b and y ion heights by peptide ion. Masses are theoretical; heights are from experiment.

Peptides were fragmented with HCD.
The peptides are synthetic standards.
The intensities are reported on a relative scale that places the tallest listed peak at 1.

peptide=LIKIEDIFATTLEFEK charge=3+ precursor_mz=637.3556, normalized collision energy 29
	147.113 / 0.11 [y(1)]
	227.175 / 0.11 [b(2)]
	276.155 / 0.05 [y(2)]
	355.270 / 0.05 [b(3)]
	356.716 / 0.06 [b(6)²⁺]
	383.703 / 0.04 [y(6)²⁺]
	413.258 / 0.06 [b(7)²⁺]
	423.224 / 0.24 [y(3)]
	434.227 / 0.07 [y(7)²⁺]
	468.354 / 0.08 [b(4)]
	486.792 / 0.06 [b(8)²⁺]
	522.310 / 0.05 [b(9)²⁺]
	543.279 / 0.03 [y(9)²⁺]
	552.266 / 0.28 [y(4)]
	572.834 / 0.04 [b(10)²⁺]
	597.397 / 0.05 [b(5)]
	665.350 / 0.48 [y(5)]
	712.424 / 0.51 [b(6)]
	766.398 / 0.65 [y(6)]
	825.508 / 0.84 [b(7)]
	842.446 / 0.08 [y(14)²⁺]
	867.446 / 1.00 [y(7)]
	938.483 / 0.77 [y(8)]
	972.576 / 0.27 [b(8)]
	1043.614 / 0.13 [b(9)]
	1085.551 / 0.21 [y(9)]

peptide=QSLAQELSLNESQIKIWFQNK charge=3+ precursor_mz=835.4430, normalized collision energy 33
	147.113 / 0.21 [y(1)]
	216.098 / 0.67 [b(2)]
	261.156 / 0.70 [y(2)]
	329.182 / 0.52 [b(3)]
	389.214 / 0.30 [y(3)]
	400.219 / 0.18 [b(4)]
	482.274 / 0.05 [y(7)²⁺]
	536.283 / 0.69 [y(4)]
	646.362 / 0.09 [y(10)²⁺]
	657.320 / 0.04 [b(6)]
	710.883 / 0.07 [y(11)²⁺]
	722.362 / 0.87 [y(5)]
	767.904 / 0.24 [y(12)²⁺]
	824.446 / 0.18 [y(13)²⁺]
	835.446 / 1.00 [y(6)]
	867.962 / 0.41 [y(14)²⁺]
	924.504 / 0.20 [y(15)²⁺]
	963.541 / 0.55 [y(7)]
	989.026 / 0.13 [y(16)²⁺]
	1053.055 / 0.04 [y(17)²⁺]
	1076.625 / 0.24 [y(8)]
	1088.573 / 0.07 [y(18)²⁺]
	1179.608 / 0.04 [b(20)²⁺]
	1204.684 / 0.14 [y(9)]
	1291.716 / 0.25 [y(10)]
	1420.758 / 0.13 [y(11)]
	1534.801 / 0.18 [y(12)]
	1647.885 / 0.05 [y(13)]
	1734.917 / 0.06 [y(14)]

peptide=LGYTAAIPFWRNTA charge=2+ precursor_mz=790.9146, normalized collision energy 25
	334.176 / 0.03 [b(3)]
	435.224 / 0.03 [b(4)]
	461.247 / 0.06 [y(4)]
	506.261 / 0.03 [b(5)]
	577.298 / 0.26 [b(6)]
	647.326 / 0.03 [y(5)]
	690.382 / 0.13 [b(7)]
	746.391 / 0.03 [b(13)²⁺]
	794.394 / 0.02 [y(6)]
	891.447 / 1.00 [y(7)]
	1004.531 / 0.15 [y(8)]
	1075.568 / 0.14 [y(9)]
	1146.605 / 0.07 [y(10)]
	1247.653 / 0.04 [y(11)]

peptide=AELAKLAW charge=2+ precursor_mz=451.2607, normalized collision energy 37
	201.087 / 1.00 [b(2)]
	205.097 / 0.54 [y(1)]
	276.134 / 0.20 [y(2)]
	314.171 / 0.19 [b(3)]
	385.208 / 0.07 [b(4)]
	389.218 / 0.05 [y(3)]
	513.303 / 0.02 [b(5)]
	517.313 / 0.24 [y(4)]
	588.350 / 0.26 [y(5)]
	626.387 / 0.08 [b(6)]
	697.424 / 0.03 [b(7)]
	701.434 / 0.07 [y(6)]

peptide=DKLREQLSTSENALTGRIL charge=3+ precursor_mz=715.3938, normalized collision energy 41
	132.102 / 0.03 [y(1)]
	244.129 / 0.08 [b(2)]
	245.186 / 0.07 [y(2)]
	321.682 / 0.02 [b(5)²⁺]
	357.213 / 0.04 [b(3)]
	385.711 / 0.05 [b(6)²⁺]
	401.287 / 0.03 [y(3)]
	442.253 / 0.06 [b(7)²⁺]
	458.309 / 0.37 [y(4)]
	485.769 / 0.06 [b(8)²⁺]
	513.314 / 0.05 [b(4)]
	536.293 / 0.03 [b(9)²⁺]
	559.356 / 1.00 [y(5)]
	642.357 / 0.08 [b(5)]
	672.440 / 0.65 [y(6)]
	736.871 / 0.02 [b(13)²⁺]
	743.477 / 0.34 [y(7)]
	770.416 / 0.25 [b(6)]
	857.520 / 0.34 [y(8)]
	883.500 / 0.12 [b(7)]
	951.026 / 0.02 [y(17)²⁺]
	970.532 / 0.09 [b(8)]
	986.563 / 0.12 [y(9)]
	1071.579 / 0.05 [b(9)]
	1073.595 / 0.10 [y(10)]
	1158.611 / 0.04 [b(10)]
	1174.643 / 0.03 [y(11)]
	1261.675 / 0.03 [y(12)]
	1287.654 / 0.03 [b(11)]

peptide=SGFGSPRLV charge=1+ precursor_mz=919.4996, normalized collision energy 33
	145.061 / 0.04 [b(2)]
	231.170 / 0.04 [y(2)]
	292.129 / 0.12 [b(3)]
	349.151 / 0.12 [b(4)]
	436.183 / 0.24 [b(5)]
	484.324 / 0.82 [y(4)]
	533.235 / 0.04 [b(6)]
	571.356 / 0.12 [y(5)]
	628.378 / 0.12 [y(6)]
	689.337 / 1.00 [b(7)]
	775.446 / 0.12 [y(7)]
	802.421 / 0.25 [b(8)]
	832.468 / 0.06 [y(8)]

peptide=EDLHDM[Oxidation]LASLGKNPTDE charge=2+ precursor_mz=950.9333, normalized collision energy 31
	148.060 / 0.09 [y(1)]
	245.077 / 0.06 [b(2)]
	263.087 / 0.09 [y(2)]
	364.135 / 0.12 [y(3)]
	461.188 / 1.00 [y(4)]
	495.220 / 0.18 [b(4)]
	575.231 / 0.18 [y(5)]
	610.247 / 0.23 [b(5)]
	703.326 / 0.09 [y(6)]
	720.843 / 0.11 [b(13)²⁺]
	757.282 / 0.13 [b(6)]
	760.347 / 0.24 [y(7)]
	772.357 / 0.09 [y(14)²⁺]
	870.366 / 0.10 [b(7)]
	873.431 / 0.09 [y(8)]
	877.407 / 0.18 [b(16)²⁺]
	941.403 / 0.21 [b(8)]
	960.463 / 0.11 [y(9)]
	1028.435 / 0.09 [b(9)]
	1031.500 / 0.14 [y(10)]
	1141.519 / 0.06 [b(10)]
	1440.679 / 0.11 [b(13)]

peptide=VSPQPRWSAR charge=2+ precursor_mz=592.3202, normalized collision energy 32
	175.119 / 0.89 [y(1)]
	187.108 / 0.22 [b(2)]
	246.156 / 0.06 [y(2)]
	333.188 / 0.08 [y(3)]
	338.188 / 0.04 [y(5)²⁺]
	386.714 / 0.21 [y(6)²⁺]
	412.219 / 0.07 [b(4)]
	469.746 / 0.08 [b(8)²⁺]
	499.270 / 1.00 [y(8)²⁺]
	519.267 / 0.20 [y(4)]
	542.786 / 0.39 [y(9)²⁺]
	665.373 / 0.05 [b(6)]
	772.421 / 0.09 [y(6)]
	938.484 / 0.06 [b(8)]
	997.533 / 0.06 [y(8)]
	1009.521 / 0.33 [b(9)]